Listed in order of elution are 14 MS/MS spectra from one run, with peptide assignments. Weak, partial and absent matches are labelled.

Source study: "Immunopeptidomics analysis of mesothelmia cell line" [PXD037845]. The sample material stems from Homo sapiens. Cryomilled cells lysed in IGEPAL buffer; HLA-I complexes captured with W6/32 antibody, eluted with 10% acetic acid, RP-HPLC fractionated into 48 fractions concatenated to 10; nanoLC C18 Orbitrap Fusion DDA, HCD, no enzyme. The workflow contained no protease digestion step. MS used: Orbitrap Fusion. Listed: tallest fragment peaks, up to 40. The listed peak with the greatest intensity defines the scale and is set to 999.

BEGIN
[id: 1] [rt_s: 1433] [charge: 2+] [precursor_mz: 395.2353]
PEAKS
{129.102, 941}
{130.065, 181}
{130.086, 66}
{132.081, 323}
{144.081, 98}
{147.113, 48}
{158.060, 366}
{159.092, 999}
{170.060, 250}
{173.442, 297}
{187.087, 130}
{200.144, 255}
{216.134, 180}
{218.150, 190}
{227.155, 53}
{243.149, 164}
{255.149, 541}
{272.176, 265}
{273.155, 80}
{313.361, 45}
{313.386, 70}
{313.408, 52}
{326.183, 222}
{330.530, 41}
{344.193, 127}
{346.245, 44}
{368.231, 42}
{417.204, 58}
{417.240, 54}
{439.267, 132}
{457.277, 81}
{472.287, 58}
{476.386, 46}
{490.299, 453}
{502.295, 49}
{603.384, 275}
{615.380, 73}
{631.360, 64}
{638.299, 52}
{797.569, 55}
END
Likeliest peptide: unknown

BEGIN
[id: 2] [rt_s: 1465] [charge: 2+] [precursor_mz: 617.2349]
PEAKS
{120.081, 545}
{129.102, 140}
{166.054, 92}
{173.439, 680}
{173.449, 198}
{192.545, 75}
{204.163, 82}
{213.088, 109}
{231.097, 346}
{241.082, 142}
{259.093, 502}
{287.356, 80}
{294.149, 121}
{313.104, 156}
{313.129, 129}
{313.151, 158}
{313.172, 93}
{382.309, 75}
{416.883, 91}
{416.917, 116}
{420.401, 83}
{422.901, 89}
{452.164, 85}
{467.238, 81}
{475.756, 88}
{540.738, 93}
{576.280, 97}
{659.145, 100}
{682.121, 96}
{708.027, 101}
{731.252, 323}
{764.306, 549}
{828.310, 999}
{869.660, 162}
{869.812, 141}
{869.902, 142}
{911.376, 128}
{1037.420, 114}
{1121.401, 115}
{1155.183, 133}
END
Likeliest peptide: none found

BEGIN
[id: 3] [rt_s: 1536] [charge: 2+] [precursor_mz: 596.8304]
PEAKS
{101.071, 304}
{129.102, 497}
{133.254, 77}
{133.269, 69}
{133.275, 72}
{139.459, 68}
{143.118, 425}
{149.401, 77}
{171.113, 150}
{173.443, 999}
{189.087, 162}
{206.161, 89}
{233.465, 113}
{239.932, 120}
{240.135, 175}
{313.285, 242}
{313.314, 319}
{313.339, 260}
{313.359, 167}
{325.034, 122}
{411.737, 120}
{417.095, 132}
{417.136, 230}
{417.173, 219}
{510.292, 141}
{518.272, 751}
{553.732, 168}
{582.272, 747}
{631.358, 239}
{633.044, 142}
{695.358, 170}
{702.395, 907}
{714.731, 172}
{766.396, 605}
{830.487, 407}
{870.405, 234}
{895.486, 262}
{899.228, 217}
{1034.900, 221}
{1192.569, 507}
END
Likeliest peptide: no reliable match

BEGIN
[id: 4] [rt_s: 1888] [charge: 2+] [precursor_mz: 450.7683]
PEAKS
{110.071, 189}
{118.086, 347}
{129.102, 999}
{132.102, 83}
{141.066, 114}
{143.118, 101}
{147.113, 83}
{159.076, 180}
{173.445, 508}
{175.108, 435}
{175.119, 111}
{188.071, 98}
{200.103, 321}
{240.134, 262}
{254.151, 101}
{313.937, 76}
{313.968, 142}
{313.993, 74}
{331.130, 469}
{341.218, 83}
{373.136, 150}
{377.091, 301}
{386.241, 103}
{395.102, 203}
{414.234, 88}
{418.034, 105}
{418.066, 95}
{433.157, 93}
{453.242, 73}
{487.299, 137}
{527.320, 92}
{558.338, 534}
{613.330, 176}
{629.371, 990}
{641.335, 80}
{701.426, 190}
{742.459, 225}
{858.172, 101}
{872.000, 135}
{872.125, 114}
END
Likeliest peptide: GTLAAQALR
Confidence in the match: 0.99
Explained intensity: 31%; Taxon: Homo sapiens
Peaks accounted for: [(141.066, "b(2)-H2O"), (159.076, "b(2)"), (175.119, "y(1)"), (254.151, "b(3)-H2O"), (386.241, "a(5)"), (414.234, "b(5)"), (487.299, "y(4)"), (558.338, "y(5)"), (613.330, "b(7)"), (629.371, "y(6)"), (742.459, "y(7)")]

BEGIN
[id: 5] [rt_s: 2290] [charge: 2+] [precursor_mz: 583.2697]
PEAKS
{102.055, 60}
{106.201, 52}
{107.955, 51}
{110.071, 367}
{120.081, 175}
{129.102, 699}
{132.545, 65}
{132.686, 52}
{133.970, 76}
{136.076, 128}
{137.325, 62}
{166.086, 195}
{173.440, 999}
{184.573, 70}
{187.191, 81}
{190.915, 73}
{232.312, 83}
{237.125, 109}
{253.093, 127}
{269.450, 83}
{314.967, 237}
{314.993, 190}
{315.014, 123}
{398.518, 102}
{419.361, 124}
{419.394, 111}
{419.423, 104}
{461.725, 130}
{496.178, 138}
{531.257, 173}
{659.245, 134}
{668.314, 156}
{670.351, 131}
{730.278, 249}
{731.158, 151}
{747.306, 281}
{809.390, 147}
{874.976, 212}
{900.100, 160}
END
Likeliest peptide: NEHDYAKAAF
Confidence in the match: 0.95
Explained intensity: 27%; Taxon: Homo sapiens
Peaks accounted for: [(102.055, "imm. E"), (110.071, "imm. H"), (120.081, "imm. F"), (136.076, "imm. Y"), (166.086, "y(1)"), (237.125, "y(2)"), (461.725, "y(8)(2+)"), (496.178, "b(4)"), (659.245, "b(5)"), (670.351, "y(6)"), (730.278, "b(6)")]

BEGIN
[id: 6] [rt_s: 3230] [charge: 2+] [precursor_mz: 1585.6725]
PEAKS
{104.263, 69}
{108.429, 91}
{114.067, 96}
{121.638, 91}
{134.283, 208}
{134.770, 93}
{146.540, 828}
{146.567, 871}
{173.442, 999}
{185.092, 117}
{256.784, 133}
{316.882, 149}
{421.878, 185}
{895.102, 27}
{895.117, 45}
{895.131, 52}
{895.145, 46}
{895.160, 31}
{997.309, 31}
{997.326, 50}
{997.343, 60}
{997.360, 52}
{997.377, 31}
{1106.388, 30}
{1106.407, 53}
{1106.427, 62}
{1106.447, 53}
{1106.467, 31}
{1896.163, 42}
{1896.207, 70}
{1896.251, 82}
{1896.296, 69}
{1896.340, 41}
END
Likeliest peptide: no reliable match

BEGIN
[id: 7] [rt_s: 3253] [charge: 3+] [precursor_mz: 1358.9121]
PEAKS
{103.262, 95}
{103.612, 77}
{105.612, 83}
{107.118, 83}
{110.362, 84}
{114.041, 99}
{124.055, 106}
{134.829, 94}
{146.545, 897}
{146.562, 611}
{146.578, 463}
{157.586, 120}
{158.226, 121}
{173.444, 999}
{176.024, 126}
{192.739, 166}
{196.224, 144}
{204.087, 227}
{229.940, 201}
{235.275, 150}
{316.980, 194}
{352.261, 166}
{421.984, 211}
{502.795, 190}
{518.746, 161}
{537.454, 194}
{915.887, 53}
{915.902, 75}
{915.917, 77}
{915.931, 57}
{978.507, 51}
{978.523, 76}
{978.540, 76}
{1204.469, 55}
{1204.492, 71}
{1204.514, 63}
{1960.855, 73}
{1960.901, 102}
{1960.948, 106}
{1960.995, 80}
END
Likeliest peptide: no confident match

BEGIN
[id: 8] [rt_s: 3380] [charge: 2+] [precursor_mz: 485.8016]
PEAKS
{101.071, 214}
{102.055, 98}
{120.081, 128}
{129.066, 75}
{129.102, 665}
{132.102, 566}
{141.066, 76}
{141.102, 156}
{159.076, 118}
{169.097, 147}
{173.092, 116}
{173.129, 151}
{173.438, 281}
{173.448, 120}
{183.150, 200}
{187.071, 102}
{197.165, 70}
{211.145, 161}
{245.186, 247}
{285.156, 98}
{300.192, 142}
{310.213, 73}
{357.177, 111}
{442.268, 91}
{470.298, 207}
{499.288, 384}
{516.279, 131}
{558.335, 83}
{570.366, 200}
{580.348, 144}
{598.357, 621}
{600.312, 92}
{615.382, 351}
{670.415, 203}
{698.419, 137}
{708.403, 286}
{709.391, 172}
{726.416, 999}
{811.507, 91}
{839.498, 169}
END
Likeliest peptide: KLAEGVQLL
Confidence in the match: 0.95
Explained intensity: 57%; Taxon: Homo sapiens
Peaks accounted for: [(101.071, "imm. Q"), (102.055, "imm. E"), (132.102, "y(1)"), (159.076, "int(EG-CO)"), (187.071, "int(EG)"), (245.186, "y(2)"), (285.156, "int(GVQ)"), (357.177, "int(AEGV)"), (442.268, "b(4)"), (499.288, "b(5)"), (570.366, "a(6)"), (580.348, "b(6)-H2O"), (598.357, "b(6)"), (698.419, "a(7)"), (708.403, "b(7)-H2O"), (709.391, "b(7)-NH3"), (726.416, "b(7)"), (811.507, "a(8)"), (839.498, "b(8)")]

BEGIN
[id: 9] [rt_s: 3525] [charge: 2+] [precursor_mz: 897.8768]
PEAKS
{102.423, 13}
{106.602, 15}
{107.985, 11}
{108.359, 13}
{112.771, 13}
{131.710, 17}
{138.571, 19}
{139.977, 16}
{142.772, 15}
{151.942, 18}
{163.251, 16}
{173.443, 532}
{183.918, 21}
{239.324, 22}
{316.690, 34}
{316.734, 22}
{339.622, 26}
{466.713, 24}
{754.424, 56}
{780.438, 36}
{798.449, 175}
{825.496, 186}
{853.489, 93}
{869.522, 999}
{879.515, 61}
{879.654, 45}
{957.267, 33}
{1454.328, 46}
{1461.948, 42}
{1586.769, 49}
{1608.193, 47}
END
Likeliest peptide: no confident match

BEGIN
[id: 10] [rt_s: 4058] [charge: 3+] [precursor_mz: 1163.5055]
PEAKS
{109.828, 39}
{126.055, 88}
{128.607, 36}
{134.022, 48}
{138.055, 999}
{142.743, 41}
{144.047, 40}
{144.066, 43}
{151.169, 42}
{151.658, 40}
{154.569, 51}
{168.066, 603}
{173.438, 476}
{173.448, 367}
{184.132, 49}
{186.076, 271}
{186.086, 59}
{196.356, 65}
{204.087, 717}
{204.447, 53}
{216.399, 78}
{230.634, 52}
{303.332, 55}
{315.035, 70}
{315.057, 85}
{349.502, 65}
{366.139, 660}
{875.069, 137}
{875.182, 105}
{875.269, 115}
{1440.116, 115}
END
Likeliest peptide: none found

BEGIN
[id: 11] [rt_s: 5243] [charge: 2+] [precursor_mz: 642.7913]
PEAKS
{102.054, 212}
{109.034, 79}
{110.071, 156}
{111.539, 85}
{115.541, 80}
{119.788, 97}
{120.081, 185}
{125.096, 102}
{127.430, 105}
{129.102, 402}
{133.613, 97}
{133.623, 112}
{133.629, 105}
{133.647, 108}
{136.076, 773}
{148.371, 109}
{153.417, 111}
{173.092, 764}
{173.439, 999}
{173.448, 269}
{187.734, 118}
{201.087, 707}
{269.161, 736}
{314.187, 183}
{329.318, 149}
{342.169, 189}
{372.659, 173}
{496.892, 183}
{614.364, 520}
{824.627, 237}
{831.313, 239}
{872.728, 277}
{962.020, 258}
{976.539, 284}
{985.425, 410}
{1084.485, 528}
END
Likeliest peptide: unassigned

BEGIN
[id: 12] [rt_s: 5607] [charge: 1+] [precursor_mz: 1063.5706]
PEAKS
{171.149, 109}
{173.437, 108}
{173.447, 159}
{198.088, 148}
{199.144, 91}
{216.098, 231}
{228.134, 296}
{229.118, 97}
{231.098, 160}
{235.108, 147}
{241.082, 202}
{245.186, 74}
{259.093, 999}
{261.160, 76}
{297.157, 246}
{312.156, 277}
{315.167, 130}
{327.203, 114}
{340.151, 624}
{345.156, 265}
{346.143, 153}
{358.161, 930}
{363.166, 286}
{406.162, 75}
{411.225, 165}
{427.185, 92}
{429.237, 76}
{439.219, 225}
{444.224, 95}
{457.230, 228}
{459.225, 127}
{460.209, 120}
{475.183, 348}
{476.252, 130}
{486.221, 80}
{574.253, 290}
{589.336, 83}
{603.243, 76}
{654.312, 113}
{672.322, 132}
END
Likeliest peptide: EEVVQSFLI
Confidence in the match: 0.95
Explained intensity: 50%; Taxon: Homo sapiens
Peaks accounted for: [(231.098, "a(2)"), (245.186, "y(2)"), (259.093, "b(2)"), (297.157, "int(VQS-H2O)"), (315.167, "int(VQS)"), (327.203, "int(VVQ)"), (345.156, "int(QSF-H2O)"), (358.161, "b(3)"), (363.166, "int(QSF)"), (429.237, "a(4)"), (439.219, "b(4)-H2O"), (457.230, "b(4)"), (476.252, "int(QSFL)"), (589.336, "y(5)-H2O"), (654.312, "b(6)-H2O"), (672.322, "b(6)")]

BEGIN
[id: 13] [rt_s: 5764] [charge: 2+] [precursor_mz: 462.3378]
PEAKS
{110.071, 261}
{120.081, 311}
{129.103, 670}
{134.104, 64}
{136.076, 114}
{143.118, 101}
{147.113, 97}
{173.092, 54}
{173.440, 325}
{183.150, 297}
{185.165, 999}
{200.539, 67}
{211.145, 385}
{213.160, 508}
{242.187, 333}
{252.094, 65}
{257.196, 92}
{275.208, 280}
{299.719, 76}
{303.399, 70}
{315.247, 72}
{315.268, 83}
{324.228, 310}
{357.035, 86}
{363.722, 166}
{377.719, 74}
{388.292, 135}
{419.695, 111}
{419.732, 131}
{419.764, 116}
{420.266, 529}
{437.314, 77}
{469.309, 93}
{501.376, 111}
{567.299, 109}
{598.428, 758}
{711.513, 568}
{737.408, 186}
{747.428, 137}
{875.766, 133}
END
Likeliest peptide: none found

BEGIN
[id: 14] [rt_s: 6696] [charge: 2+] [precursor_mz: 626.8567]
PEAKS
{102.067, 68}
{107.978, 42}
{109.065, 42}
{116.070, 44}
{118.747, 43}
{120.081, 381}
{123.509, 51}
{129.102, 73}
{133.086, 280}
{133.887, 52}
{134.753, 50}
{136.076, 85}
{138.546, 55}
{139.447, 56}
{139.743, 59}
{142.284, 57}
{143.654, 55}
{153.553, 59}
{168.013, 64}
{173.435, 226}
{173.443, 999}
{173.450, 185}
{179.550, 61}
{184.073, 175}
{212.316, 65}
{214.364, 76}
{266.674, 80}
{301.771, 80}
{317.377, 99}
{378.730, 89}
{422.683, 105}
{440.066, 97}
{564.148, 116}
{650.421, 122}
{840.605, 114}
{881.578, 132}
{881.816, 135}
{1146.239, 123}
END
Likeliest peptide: no reliable match